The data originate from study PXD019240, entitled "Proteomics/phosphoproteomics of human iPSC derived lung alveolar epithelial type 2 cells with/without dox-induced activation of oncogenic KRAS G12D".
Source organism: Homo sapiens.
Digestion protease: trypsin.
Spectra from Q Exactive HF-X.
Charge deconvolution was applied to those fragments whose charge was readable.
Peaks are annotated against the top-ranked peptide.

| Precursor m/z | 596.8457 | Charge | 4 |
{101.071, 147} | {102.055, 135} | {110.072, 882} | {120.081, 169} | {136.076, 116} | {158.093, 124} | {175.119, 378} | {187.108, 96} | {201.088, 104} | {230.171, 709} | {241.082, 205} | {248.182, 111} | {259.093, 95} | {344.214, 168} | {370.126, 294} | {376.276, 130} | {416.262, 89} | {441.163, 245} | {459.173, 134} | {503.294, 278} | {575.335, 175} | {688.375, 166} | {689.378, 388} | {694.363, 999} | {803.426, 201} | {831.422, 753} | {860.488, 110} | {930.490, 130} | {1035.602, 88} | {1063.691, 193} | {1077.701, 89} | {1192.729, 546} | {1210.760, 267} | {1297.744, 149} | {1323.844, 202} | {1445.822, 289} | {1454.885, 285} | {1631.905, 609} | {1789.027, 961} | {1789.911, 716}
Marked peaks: y1 +K[TMT6plex] (376.276); y5 (1063.691); y6 +F (1210.760); y7 +L (1323.844); y8 +M (1454.885); b4 (694.363); b5 +H (831.422); b6 +V (930.490); y11-17 (1789.027); a5 (803.426); imm(Q) (101.071); imm(H) (110.072); imm(F) (120.081); whole tag (230.171)
Shortlist: {"[TMT6plex]-TFTDHVMLFTQTK[TMT6plex]K[TMT6plex]": "confident, 99%"}
Precursor mass error: -0.2 ppm; Explained intensity: 51%; Bond coverage: 7 of 13; Neutral mass: 2383.354 Da